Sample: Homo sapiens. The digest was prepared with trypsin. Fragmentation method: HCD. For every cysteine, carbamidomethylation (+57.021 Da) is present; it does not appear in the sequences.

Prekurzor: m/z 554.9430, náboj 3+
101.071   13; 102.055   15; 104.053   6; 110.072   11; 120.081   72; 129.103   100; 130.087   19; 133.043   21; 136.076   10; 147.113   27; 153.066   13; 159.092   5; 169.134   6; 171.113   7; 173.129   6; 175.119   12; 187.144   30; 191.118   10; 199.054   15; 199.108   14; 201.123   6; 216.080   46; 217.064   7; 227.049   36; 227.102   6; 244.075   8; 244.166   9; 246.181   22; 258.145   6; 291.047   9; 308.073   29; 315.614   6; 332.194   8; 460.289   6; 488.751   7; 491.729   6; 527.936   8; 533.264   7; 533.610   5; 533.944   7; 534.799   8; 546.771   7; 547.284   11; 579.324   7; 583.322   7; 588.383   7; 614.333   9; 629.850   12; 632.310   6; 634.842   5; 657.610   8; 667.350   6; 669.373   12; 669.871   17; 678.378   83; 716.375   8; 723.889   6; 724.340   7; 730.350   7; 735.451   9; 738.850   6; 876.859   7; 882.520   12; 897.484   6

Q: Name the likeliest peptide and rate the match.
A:
1. CM(+15.99)PTFQFFKKGQK 99%

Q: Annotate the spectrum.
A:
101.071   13 Imm-Q; 102.055   15 none; 104.053   6 Imm-M; 110.072   11 none; 120.081   72 Imm-F; 129.103   100 y1-H2O; 130.087   19 y1-NH3; 133.043   21 a1; 136.076   10 none; 147.113   27 y1; 153.066   13 none; 159.092   5 none; 169.134   6 none; 171.113   7 none; 173.129   6 none; 175.119   12 none; 187.144   30 none; 191.118   10 none; 199.054   15 none; 199.108   14 none; 201.123   6 none; 216.080   46 none; 217.064   7 none; 227.049   36 none; 227.102   6 none; 244.075   8 b2-CH4SO; 244.166   9 none; 246.181   22 none; 258.145   6 y2-NH3; 291.047   9 none; 308.073   29 b2; 315.614   6 none; 332.194   8 y3; 460.289   6 y4; 488.751   7 none; 491.729   6 none; 527.936   8 none; 533.264   7 none; 533.610   5 p-CH4SO^3; 533.944   7 p-CH4SO^3+i; 534.799   8 none; 546.771   7 none; 547.284   11 none; 579.324   7 y9^2; 583.322   7 none; 588.383   7 y5; 614.333   9 none; 629.850   12 y10^2; 632.310   6 none; 634.842   5 none; 657.610   8 none; 667.350   6 none; 669.373   12 y11-H2O^2; 669.871   17 y11-NH3^2; 678.378   83 y11^2; 716.375   8 none; 723.889   6 none; 724.340   7 none; 730.350   7 none; 735.451   9 y6; 738.850   6 none; 876.859   7 none; 882.520   12 y7; 897.484   6 none

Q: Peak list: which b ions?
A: b2.

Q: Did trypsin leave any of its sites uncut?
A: 2 altogether: after K9 and K10.

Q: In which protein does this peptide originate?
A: Thioredoxin (TXN, P10599), residues 73 to 85.

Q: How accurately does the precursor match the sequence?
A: Compared with the calculated m/z (554.9425), the error amounts to +0.8 ppm.